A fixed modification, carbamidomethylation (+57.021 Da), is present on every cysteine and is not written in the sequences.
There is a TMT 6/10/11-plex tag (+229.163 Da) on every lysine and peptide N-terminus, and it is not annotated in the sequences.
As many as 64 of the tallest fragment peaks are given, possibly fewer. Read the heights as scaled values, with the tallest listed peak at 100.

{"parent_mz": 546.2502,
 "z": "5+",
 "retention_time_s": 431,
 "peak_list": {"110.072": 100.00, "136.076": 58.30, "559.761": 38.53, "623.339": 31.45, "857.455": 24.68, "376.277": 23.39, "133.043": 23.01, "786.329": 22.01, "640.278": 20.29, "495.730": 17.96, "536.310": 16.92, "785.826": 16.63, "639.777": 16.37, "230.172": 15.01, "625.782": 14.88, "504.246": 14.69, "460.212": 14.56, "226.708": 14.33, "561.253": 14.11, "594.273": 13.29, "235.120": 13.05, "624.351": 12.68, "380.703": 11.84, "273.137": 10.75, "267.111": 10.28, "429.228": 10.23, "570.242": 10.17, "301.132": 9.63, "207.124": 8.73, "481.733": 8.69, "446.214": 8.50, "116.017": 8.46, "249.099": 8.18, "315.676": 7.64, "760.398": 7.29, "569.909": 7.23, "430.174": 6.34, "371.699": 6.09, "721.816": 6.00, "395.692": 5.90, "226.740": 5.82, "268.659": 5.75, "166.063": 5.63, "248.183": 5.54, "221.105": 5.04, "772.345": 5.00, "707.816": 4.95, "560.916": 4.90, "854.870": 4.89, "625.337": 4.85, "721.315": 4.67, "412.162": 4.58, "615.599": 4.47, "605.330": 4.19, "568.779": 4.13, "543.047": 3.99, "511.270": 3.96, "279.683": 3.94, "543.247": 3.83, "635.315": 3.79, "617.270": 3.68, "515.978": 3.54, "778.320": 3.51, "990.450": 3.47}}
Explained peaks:
mz,ion
376.277,y1
536.310,y2
268.659,y2^2+
623.339,y3
760.398,y4
380.703,y4^2+
857.455,y5
429.228,y5^2+
315.676,b3^2+
395.692,b4^2+
460.212,b5^2+
990.450,b6
495.730,b6^2+
559.761,b7^2+
639.777,b8^2+
721.315,b9^2+
785.826,b10^2+
569.909,b11^3+
605.330,y3-H2O
371.699,y4-H2O^2+
207.124,int. PH-CO
235.120,int. PH
249.099,int. EH-H2O
267.111,int. EH
273.137,int. HY-CO
301.132,int. HY
412.162,int. YEH-H2O
430.174,int. YEH
110.072,immonium H
133.043,immonium C(cam)
136.076,immonium Y
230.172,cleaved tag
570.242,b11^3+ isotope
624.351,y3 isotope
640.278,b8^2+ isotope
721.816,b9^2+ isotope
786.329,b10^2+ isotope
Best match: ERDCEAQCYEHYPHSCK
Chance of being right: 0.90
Other candidates: none in contention
Theoretical neutral mass: 2726.2041 Da
Cleavages seen: 14 of 16
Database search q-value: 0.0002
Order taken from the database: E1-D3

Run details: The sample was obtained from Arabidopsis thaliana. Whole 9-day-old seedlings treated 12 h with 5 µg/mL tunicamycin or untreated; urea lysis, TCA precipitation, trypsin digestion, TMT labelling, high-pH reverse-phase fractionation, nanoLC-MS/MS on Q Exactive Plus. Conditions of this sample: material: whole seedlings. Digestion was done with trypsin. The method of fragmentation was HCD.